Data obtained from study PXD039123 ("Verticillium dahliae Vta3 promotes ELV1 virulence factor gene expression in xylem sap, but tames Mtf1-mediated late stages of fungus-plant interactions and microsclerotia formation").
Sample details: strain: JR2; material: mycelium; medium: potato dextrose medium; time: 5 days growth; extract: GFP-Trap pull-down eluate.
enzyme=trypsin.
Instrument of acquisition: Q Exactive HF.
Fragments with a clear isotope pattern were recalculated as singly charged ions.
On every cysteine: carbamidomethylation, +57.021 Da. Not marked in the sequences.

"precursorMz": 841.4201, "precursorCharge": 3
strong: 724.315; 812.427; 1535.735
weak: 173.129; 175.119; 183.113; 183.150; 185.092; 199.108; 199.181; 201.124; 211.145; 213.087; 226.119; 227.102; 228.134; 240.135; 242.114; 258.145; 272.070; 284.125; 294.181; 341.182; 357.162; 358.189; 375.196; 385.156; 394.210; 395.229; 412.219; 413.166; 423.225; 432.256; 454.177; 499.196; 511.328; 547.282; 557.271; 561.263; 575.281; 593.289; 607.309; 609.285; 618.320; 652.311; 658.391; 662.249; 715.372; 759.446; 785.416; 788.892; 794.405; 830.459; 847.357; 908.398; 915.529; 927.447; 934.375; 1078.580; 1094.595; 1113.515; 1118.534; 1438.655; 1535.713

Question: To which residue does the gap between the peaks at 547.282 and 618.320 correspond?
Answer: With a residue mass of 71.037, alanine (A) matches the gap of 71.038.

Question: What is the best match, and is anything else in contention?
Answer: GSLYTAPLPSPPVEGEDPPADGSLR
Assignment confidence: confident, 99%
Other possibilities: n/a

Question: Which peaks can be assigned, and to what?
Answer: 173.129: internal SL-CO | 175.119: y1 | 183.113: internal SL-H2O | 183.150: internal PL-CO | 185.092: internal PS | 201.124: internal SL | 211.145: internal PL | 213.087: internal DP | 240.135: b3-H2O | 258.145: b3 | 284.125: internal PAD | 294.181: internal PPV | 358.189: y7++ | 395.229: internal PLPS | 423.225: internal PPVE | 432.256: y4 | 547.282: y5 | 575.281: b6-H2O | 593.289: b6 | 607.309: internal PSPPVE | 609.285: internal PPVEGE | 618.320: y6 | 715.372: y7 | 785.416: b8-H2O | 794.405: y8-H2O | 812.427: y8 | 927.447: y9 | 1113.515: y11 | 1535.735: y15

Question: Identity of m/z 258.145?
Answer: The ion b3 gives the peak at m/z 258.145; it corresponds to the first 3 residues (GSL), charge 1+.

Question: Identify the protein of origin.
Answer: Methyltransferase (BJF96_g3528, A0AA44WM22), residues 160 to 184.

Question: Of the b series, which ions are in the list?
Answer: b3 and b6.

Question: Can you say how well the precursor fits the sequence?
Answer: Computed m/z 841.4185, giving +1.9 ppm error.